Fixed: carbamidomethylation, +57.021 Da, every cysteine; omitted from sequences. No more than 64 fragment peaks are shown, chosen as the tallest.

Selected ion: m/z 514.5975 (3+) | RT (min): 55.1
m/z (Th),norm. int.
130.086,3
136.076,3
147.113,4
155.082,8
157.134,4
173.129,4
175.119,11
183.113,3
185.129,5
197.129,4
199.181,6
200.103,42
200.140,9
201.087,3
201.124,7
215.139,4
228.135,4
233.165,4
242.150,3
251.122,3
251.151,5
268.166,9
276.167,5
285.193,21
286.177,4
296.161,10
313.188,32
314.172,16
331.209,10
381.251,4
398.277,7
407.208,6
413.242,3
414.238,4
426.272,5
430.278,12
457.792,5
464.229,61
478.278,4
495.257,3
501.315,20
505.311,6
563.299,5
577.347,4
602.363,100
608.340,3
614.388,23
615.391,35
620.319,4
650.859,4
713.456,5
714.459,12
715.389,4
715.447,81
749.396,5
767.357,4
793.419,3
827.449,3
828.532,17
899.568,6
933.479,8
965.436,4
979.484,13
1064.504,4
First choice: NLLHVTDT(fo)GVGMTR [80%]; alternatively NLLHVT(fo)DTGVGMTR [10%]
Localization is not certain.
Source protein: Endoplasmin (Hsp90b1, G3HQM6)
Protein positions: 143-156
Peak identities for the first candidate: 175.119 (y1), 276.167 (y2), 407.208 (y3), 464.229 (y4), 563.299 (y5), 620.319 (y6), 965.436 (y9), 1064.504 (y10), 228.135 (b2), 478.278 (b4), 577.347 (b5), 793.419 (b7), 979.484 (b9), 200.140 (a2)

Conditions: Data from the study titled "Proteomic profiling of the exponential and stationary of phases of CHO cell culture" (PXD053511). Organism(s): Cricetulus griseus. Recorded for this sample: strain: CHO-K1GS (non-antibody producing); material: cell pellet; medium: CD FortiCHO with 4 mM L-glutamine; treatment: cycloheximide before harvest; dose: 100 µg/ml for 5 min; time: 96 h (exponential phase). Proteins were subjected to digestion with trypsin. Acquisition: HCD on Orbitrap Eclipse.